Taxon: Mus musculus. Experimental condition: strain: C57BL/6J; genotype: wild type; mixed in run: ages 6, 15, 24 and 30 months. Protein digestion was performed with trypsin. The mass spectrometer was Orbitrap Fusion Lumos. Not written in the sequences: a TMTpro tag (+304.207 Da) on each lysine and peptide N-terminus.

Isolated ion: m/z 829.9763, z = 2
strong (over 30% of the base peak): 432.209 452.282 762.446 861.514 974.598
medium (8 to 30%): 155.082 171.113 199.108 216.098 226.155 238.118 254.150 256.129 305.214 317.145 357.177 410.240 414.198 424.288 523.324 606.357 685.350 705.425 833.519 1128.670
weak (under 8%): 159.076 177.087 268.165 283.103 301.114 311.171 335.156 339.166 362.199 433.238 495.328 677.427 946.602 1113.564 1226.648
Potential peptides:
#1 FPGVGVLPGVPTGTG, 0.99
Modifications: only the fixed ones
Mass error: +1.0 ppm
Intensity explained: 93%
Bond coverage: 10 of 14
Cleavage: one end was not made by the enzyme
Order not shown by the fragments: P2-G3, P8-G9, T12-G13, T14-G15
Fragment assignments: {"177.087": "y2", "335.156": "y4", "432.209": "y5", "685.350": "y8", "452.282": "b1", "606.357": "b3", "705.425": "b4", "762.446": "b5", "861.514": "b6", "974.598": "b7", "1128.670": "b9", "159.076": "y2-18", "216.098": "y3-18", "317.145": "y4-18", "414.198": "y5-18", "424.288": "a1", "677.427": "a4", "833.519": "a6", "946.602": "a7", "155.082": "int(PG)", "171.113": "int(PT-28)", "199.108": "int(PT)", "238.118": "int(PTG-18)", "254.150": "int(PGV)", "256.129": "int(PTG)", "268.165": "int(LPG)", "311.171": "int(PGVG)", "357.177": "int(PTGT)", "410.240": "int(PGVGV)", "523.324": "int(PGVGVL)", "305.214": "intact tag"}